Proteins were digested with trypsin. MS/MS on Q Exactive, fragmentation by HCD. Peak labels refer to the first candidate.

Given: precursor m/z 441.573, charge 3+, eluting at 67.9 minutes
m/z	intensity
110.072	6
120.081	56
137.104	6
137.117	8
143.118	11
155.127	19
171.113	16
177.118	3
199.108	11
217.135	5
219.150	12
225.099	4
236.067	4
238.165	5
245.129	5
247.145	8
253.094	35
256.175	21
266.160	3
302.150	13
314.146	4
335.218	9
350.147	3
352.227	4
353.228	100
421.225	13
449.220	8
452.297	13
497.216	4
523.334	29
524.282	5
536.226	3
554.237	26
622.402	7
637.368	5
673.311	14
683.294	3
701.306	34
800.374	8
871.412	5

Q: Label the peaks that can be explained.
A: 110.072: imm H; 120.081: imm F; 137.117: y1-H2O; 143.118: int(VA-CO); 155.127: y1; 171.113: int(VA); 177.118: y3++; 199.108: int(PT); 217.135: int(PF-CO); 219.150: int(FV-CO); 225.099: a2; 238.165: y2-H2O; 245.129: int(PF); 247.145: int(FV); 253.094: b2; 256.175: y2; 302.150: int(PFG); 335.218: y3-H2O; 350.147: b3; 353.228: y3; 449.220: int(PFGF); 452.297: y4; 497.216: b4; 523.334: y5; 536.226: b5-H2O; 554.237: b5; 622.402: y6; 673.311: a6; 683.294: b6-H2O; 701.306: b6; 800.374: b7; 871.412: b8

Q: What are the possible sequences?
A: DHPFGFVAVPTK[Label:13C(6)15N(2)]
Certainty: 99%
Close rivals: n/a

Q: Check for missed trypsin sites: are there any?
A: None were missed.

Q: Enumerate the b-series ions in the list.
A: b2, b3, b4, b5, b6, b7 and b8.